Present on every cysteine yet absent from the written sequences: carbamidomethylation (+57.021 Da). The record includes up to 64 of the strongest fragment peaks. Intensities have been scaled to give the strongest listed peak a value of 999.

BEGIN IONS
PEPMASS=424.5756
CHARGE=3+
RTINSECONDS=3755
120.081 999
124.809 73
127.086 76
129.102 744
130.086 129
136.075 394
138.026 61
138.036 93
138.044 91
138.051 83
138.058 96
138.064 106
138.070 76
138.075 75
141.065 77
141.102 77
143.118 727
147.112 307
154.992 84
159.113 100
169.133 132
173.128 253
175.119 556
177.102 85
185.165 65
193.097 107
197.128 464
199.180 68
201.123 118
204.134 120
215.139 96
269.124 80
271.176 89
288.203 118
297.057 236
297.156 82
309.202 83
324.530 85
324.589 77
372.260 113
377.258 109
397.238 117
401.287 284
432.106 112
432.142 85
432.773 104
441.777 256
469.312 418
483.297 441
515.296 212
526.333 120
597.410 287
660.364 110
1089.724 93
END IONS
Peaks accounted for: 175.119: y1, 288.203: y2, 401.287: y3, 597.410: y5, 377.258: y6^2, 441.777: y7^2, 515.296: y8^2, 271.176: y2-17, 432.773: y7-18^2, 483.297: y8-64^2, 215.139: a2
Top hit: ELM(ox)ERPVILR - almost certain
Modified residues: oxidation on M3; Theoretical neutral mass: 1270.7067 Da; Precursor error: -1.4 ppm; Intensity explained: 25%; Backbone bonds with an ion: 7 of 9; Measured neutral mass: 1270.705 Da; Residues the ladder does not order: E1-L2, P6-V7

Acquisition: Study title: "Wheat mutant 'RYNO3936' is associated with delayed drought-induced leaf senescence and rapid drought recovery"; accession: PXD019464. Sample source (organism): Triticum aestivum. Recorded for this sample: material: leaf. Digestion protease: trypsin. The mass spectrometer used for acquisition was Orbitrap Fusion.